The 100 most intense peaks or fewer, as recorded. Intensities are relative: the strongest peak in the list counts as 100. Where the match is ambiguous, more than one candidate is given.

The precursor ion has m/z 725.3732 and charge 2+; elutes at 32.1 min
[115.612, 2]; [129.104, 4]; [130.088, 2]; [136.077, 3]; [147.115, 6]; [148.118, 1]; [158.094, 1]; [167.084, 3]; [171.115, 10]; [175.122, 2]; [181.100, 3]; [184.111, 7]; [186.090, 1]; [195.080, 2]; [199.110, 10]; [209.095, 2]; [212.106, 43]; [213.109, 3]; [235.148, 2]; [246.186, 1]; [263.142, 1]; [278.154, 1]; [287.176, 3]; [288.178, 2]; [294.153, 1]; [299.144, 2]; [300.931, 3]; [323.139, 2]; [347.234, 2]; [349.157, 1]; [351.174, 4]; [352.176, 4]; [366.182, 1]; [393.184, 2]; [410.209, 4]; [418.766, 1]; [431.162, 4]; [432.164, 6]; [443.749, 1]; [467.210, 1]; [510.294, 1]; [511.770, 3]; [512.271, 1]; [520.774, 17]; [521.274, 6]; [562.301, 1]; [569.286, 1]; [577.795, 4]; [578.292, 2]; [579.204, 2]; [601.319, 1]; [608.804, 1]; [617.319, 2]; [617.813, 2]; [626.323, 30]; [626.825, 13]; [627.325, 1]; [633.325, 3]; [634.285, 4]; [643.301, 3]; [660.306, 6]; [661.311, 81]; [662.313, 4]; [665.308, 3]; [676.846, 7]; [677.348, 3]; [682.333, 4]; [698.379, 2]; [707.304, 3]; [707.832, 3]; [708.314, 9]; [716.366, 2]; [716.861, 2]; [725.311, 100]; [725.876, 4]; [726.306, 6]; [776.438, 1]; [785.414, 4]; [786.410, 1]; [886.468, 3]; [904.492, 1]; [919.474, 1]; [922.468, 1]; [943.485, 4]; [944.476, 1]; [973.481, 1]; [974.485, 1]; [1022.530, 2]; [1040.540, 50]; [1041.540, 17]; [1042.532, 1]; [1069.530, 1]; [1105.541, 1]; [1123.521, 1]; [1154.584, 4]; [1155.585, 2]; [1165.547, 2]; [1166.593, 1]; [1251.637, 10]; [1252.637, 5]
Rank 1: PTPNPGTSSTYTVK
How sure: 99%
Mods: none; Theoretical neutral mass: 1448.7147 Da; Backbone bonds with an ion: 12 of 13; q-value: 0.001; Protein match: Peptidoglycan hydrolase (RAK27_15350, A0AAW9KA68); Residues: 410-423; Organism: Carnobacterium maltaromaticum
Peak identities:
y1-H2O	129.104
y1-NH3	130.088
imm(Y)	136.077
y1	147.115
y1 M+1	148.118
a2	171.115
b2-H2O	181.100
int. PN-CO	184.111
b2	199.110
int. PN	212.106
int. PN M+1	213.109
y2	246.186
b3-H2O	278.154
y3	347.234
int. PNPG	366.182
b4-NH3	393.184
b4	410.209
y4	510.294
y10-H2O++	511.770
y10-H2O++ M+1	512.271
y10++	520.774
y10++ M+1	521.274
y11-NH3++	569.286
y11++	577.795
y11++ M+1	578.292
y12-H2O++	617.319
y12-NH3++	617.813
y12++	626.323
y12++ M+1	626.825
y12++ M+2	627.325
y13++	676.846
y13++ M+1	677.348
y6	698.379
prec-H2O++	716.366
y7	785.414
y8	886.468
y9	943.485
y10-H2O	1022.530
y10	1040.540
y10 M+1	1041.540
y11	1154.584
y11 M+1	1155.585
y12	1251.637
y12 M+1	1252.637

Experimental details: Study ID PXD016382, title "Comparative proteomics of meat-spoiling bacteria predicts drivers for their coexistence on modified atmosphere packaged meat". Experimental condition: material: bacterial cells; medium: meat simulation medium; time: exponential growth phase. The proteins were cleaved with trypsin. Instrument: Q Exactive HF-X (fragmentation by HCD).